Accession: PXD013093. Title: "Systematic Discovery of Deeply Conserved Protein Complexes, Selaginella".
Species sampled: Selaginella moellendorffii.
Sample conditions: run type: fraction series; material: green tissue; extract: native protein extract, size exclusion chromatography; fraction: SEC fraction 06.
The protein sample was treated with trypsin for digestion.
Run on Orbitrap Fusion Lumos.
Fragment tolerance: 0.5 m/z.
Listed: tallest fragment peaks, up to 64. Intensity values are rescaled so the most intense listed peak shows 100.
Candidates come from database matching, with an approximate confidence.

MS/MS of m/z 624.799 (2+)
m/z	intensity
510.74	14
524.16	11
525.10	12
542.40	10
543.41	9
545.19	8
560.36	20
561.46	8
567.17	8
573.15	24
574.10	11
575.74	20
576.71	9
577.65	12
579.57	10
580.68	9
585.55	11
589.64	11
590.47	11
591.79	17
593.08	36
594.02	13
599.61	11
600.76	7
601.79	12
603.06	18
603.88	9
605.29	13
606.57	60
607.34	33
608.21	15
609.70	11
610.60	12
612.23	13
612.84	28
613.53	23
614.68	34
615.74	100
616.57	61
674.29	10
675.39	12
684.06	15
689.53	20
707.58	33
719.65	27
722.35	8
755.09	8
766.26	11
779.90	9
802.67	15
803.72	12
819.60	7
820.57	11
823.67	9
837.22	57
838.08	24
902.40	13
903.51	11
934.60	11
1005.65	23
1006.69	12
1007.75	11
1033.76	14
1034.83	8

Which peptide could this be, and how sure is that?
{"LDAM(ox)LENQGNK": 0.98}

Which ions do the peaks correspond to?
560.36 y_5 or b_5; 615.74 precursor-18^2; 689.53 y_6 or b_6; 802.67 y_7

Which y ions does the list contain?
y7.